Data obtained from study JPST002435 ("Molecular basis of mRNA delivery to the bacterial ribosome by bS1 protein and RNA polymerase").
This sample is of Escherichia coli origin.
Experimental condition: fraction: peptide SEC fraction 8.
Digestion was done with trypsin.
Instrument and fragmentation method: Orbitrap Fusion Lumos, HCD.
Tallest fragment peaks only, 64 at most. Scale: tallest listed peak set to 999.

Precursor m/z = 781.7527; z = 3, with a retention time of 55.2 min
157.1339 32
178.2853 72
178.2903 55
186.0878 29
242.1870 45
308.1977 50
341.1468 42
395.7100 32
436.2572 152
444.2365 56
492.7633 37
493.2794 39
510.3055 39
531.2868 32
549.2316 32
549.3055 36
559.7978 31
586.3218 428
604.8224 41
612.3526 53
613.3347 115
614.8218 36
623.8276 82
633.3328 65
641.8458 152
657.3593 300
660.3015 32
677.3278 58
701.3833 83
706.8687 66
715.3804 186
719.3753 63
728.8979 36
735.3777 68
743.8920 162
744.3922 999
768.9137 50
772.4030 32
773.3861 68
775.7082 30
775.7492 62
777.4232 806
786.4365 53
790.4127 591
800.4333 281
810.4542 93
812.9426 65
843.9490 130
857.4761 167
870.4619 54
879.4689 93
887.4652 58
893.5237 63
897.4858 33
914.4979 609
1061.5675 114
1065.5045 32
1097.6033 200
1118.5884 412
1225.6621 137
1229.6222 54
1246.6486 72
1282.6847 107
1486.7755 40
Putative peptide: LKEYNAAPPLQGFGISAPDQVK, probability 99%
PTMs: none | Theoretical neutral mass: 2342.2270 Da | Precursor error: +3.9 ppm | Bond coverage: 13 of 21 | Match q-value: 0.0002 | Source protein: Tryptophan synthase alpha chain (trpA, Q8X7B5) | Residues: 200-221 | Organism: Escherichia coli
Identified fragments: 744.39 = y7, 777.42 = y15^2+, 914.50 = y9, 790.41 = b7, 586.32 = y5, 1118.59 = y11, 657.36 = y6, 800.43 = b15^2+, 1097.60 = b10, 715.38 = b13^2+, 857.48 = y8, 743.89 = b14^2+, 436.26 = int(PPLQ), 641.85 = b12^2+, 1225.66 = b11, 843.95 = b16^2+, 613.33 = b11^2+, 1061.57 = y10, 1282.68 = b12, 879.47 = b17^2+, 623.83 = y12^2+, 1246.65 = y12, 773.39 = b7-17, 735.38 = b14-17^2+, 706.87 = b13-17^2+, 633.33 = b12-17^2+, 812.94 = y16^2+, 719.38 = b6, 775.75 = prec-18^3+, 887.47 = b8, 444.24 = b8^2+, 870.46 = b17-18^2+, 1229.62 = y12-17, 308.20 = int(PPL), 768.91 = y15-17^2+, 242.19 = b2, 341.15 = int(PDQ), 604.82 = b11-17^2+, 1486.78 = b14, 493.28 = int(PPLQG), 492.76 = b9^2+, 549.31 = b10^2+, 728.90 = y14^2+, 614.82 = y12-18^2+, 772.40 = b7-18, 395.71 = b7^2+, 531.29 = y10^2+, 559.80 = y11^2+, 186.09 = int(NA)